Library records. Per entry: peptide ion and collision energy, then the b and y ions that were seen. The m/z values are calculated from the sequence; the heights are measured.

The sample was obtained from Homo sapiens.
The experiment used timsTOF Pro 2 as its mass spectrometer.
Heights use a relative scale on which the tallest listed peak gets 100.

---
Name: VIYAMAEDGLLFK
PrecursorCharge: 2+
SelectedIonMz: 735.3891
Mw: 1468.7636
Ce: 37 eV
productMz: [892.477,1023.518,577.371,376.223,692.398,407.265,447.260,520.349,1257.618,950.429,821.440,1063.513,578.301,294.181,1094.555,649.338]
int: [100,93,67,50,47,44,44,42,41,39,37,29,26,25,17,12]
ann: ["y(8)","y(9)","y(5)","b(3)","y(6)","y(3)","b(4)","y(4)","y(11)","b(9)","y(7)","b(10)","b(5)","y(2)","y(10)","b(6)"]

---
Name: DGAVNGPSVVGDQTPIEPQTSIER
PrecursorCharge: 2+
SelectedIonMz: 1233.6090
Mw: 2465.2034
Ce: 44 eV
productMz: [830.437,896.447,959.479,1297.602,514.226,343.161,1169.616,1196.554]
int: [100,73,65,63,45,39,29,12]
ann: ["y(7)","b(10)","y(8)","b(14)","b(6)","b(4)","y(10)","b(13)"]

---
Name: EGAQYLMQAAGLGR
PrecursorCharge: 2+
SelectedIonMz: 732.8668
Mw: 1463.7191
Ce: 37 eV
productMz: [672.379,803.419,544.320,916.503,345.224,402.246,473.283,1079.567,386.167,662.314,1207.625,992.451,793.355,549.230,1063.488]
int: [100,81,73,54,42,41,41,36,33,30,30,26,22,19,15]
ann: ["y(7)","y(8)","y(6)","y(9)","y(3)","y(4)","y(5)","y(10)","b(4)","b(6)","y(11)","b(9)","b(7)","b(5)","b(10)"]

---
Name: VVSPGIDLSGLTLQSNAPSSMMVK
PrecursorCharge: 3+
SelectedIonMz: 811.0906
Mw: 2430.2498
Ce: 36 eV
productMz: [925.499,779.379,377.222,1179.550,850.416,1139.631,508.262,1038.583,590.278,682.326,964.459,1252.715,781.445,1073.548,440.250,1117.064,1051.491]
int: [100,91,83,73,72,71,67,67,66,63,52,52,43,41,40,33,15]
ann: ["b(10)","y(7)","y(3)","y(11)","y(8)","b(12)","y(4)","b(11)","y(11)++","y(6)","y(9)","b(13)","b(8)","y(21)++","b(5)","y(22)++","y(10)"]

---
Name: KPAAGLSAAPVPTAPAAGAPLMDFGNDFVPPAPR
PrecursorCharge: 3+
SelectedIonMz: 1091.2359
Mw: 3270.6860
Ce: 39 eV
productMz: [537.314,1155.073,272.172,1069.542,836.911,848.973,800.446,764.928,432.751,736.417,616.854,700.898,1102.083,538.335,963.562,767.441,905.515,368.229,971.035,936.459,1028.548,1060.615,1161.663,581.335,636.383,1528.848,1187.615,1020.504,1216.611,1232.700,900.941,783.451,898.478,1424.229,1672.815,1318.662,1324.171,1599.885,1331.638,1368.197,1462.678,1130.593]
int: [100,42,31,31,31,29,29,27,26,26,25,25,23,21,21,20,19,19,18,18,17,17,15,15,14,13,13,12,12,12,12,11,11,10,9,8,8,6,6,6,4,3]
ann: ["y(5)","y(23)++","y(2)","y(10)","y(15)++","b(20)++","b(19)++","b(18)++","b(10)++","b(17)++","b(14)++","b(16)++","b(24)++","b(6)","b(11)","b(9)","b(21)++","b(4)","b(22)++","y(18)++","b(23)++","b(12)","b(13)","b(13)++","y(6)","b(18)","b(26)++","y(20)++","y(11)","b(14)","y(17)++","y(7)","y(8)","y(29)++","y(15)","b(28)++","y(27)++","b(19)","y(12)","b(29)++","y(13)","b(25)++"]